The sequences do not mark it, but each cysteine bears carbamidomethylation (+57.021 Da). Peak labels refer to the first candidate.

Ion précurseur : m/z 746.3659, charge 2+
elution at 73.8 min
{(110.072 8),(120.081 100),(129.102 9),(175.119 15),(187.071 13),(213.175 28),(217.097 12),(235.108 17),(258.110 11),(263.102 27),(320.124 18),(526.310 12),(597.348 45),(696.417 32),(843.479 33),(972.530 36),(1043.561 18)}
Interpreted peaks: 175.119 (y1) | 526.310 (y4) | 597.348 (y5) | 696.417 (y6) | 843.479 (y7) | 972.530 (y8) | 1043.561 (y9) | 263.102 (b2) | 320.124 (b3) | 235.108 (a2) | 187.071 (internal GE) | 258.110 (internal GEA) | 110.072 (imm(H)) | 120.081 (imm(F))
Call: FDGEAEFVAHITR, very strong
Modifications: none
Formula: C67H98N18O21
Precursor error: +1.2 ppm
Explained intensity: 89%
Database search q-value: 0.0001
Residues whose order the peaks leave open: F1-D2, H10-T12

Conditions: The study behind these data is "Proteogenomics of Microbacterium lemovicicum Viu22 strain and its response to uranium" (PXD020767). Sample from Microbacterium sp. LEw-1055. Sample details: strain: Viu22. The protein sample was treated with trypsin for digestion. Instrument for these spectra: Q Exactive HF.